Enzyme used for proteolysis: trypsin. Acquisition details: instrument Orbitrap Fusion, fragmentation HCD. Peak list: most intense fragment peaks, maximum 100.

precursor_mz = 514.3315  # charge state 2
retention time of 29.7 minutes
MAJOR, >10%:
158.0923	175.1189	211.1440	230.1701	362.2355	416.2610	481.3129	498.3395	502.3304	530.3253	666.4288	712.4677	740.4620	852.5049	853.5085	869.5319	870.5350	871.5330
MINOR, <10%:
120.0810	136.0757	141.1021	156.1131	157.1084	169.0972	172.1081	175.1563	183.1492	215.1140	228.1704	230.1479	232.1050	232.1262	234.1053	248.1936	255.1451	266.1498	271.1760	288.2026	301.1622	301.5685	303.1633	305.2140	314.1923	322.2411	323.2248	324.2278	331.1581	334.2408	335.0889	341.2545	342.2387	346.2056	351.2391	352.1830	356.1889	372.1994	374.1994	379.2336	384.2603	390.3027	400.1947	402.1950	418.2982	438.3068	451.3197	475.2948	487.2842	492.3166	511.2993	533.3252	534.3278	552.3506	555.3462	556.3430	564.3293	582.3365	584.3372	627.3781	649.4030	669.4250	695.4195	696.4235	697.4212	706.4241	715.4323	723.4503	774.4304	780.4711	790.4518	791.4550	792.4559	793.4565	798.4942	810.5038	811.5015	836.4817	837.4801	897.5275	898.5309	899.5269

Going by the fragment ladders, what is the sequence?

The 2+ precursor ion, m/z 514.3315, has neutral mass 1026.648 Da.

Start at 19.018 (water plus a proton) and follow the y series from the C-terminus:
y1 175.1189: +156.1011 = R
y2 288.2026: +113.0837 = L/I
y4 498.3395: +210.1369 = possibly L/I + P
y6 666.4288: +168.0893 = possibly A + P
MH+ minus the last y ion: 361.23 = G with the terminal +304.21

With a proton (1.007) as the starting point, the b ladder from the N-terminus reads:
b1 362.2355: +361.2282 = G with the terminal +304.21
b3 530.3253: +168.0898 = possibly A + P
b4 627.3781: +97.0528 = P
b5 740.4620: +113.0839 = L/I
From the last b ion to the whole peptide (MH+, less water): 269.18 = possibly L/I + R

Putting the steps together: [TMTpro]-G[168.0898]PLLR. This is not a full sequence. L is written for L/I.

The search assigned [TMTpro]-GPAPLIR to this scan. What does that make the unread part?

Gap 168.0898 -> PA (168.090)
The peptide's calculated mass is 1026.651 Da.

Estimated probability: 95%
Assigned peaks: 175.1189 [y1], 530.3253 [b3], 481.3129 [y4-NH3], 740.4620 [b5], 362.2355 [b1], 158.0923 [y1-NH3], 712.4677 [a5], 502.3304 [a3], 498.3395 [y4], 666.4288 [y6], 271.1760 [y2-NH3], 324.2278 [int. PLI], 379.2336 [int. PAPL], 305.2140 [cleaved tag], 288.2026 [y2], 492.3166 [int. PAPLI], 627.3781 [b4], 266.1498 [int. PAP], 157.1084 [y1-H2O], 334.2408 [a1], 649.4030 [y6-NH3], 384.2603 [y3-NH3], 552.3506 [y5-NH3]